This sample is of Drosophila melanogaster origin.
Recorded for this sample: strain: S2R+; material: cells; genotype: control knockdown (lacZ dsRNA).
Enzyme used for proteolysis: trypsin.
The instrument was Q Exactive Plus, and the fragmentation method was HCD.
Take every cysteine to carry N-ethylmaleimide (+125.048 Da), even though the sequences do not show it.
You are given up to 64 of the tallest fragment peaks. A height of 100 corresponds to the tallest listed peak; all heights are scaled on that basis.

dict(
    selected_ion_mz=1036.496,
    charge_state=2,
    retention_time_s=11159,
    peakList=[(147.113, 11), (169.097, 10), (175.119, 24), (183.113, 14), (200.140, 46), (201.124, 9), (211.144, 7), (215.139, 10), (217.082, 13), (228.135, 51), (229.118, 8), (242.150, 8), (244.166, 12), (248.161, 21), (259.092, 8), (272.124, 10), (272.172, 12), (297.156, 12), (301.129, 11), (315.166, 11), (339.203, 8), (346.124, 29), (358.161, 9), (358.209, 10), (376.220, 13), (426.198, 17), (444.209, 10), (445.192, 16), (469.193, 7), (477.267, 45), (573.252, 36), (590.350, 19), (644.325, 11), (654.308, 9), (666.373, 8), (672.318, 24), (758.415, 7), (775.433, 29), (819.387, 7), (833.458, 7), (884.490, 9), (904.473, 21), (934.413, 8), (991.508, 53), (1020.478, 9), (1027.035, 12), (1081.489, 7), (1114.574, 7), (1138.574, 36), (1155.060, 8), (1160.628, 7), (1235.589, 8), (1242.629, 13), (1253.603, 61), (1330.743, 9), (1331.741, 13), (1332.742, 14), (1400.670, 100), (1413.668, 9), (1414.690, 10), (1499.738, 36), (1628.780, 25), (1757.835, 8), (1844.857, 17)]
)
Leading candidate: NLSEEVFDFSQ[Deamidated]GQITQTK
Reliability: near certain
Modified residues: deamidation on Q11
Calculated mass: 2070.9746 Da
Matched intensity: 78%
Cleavages seen: 15 of 17
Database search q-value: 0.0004
Protein: Exportin-1 (emb, Q9TVM2)
Residues: 170-187
Precursor neutral mass: 2070.977 Da
Peak assignments: 1400.67: y12, 1253.60: y11, 991.51: y9, 228.14: b2, 200.14: a2, 477.27: y4, 1499.74: y13, 1138.57: y10, 573.25: b5, 775.43: y7, 346.12: SEE internal, 1628.78: y14, 672.32: b6, 904.47: y8, 248.16: y2, 590.35: y5, 1844.86: y16, 426.20: b4-H2O, 445.19: SEEV internal, 183.11: LS-H2O internal, 217.08: SE internal, 376.22: y3, 297.16: b3-H2O, 315.17: b3, 644.33: a6, 147.11: y1, 215.14: IT internal, 358.21: y3-H2O, 444.21: b4, 654.31: b6-H2O, 358.16: EEV internal, 201.12: LS internal, 1235.59: y11-H2O, 229.12: EV internal, 934.41: b8, 1757.84: y15, 242.15: QI internal, 259.09: EE internal, 819.39: b7, 1081.49: b9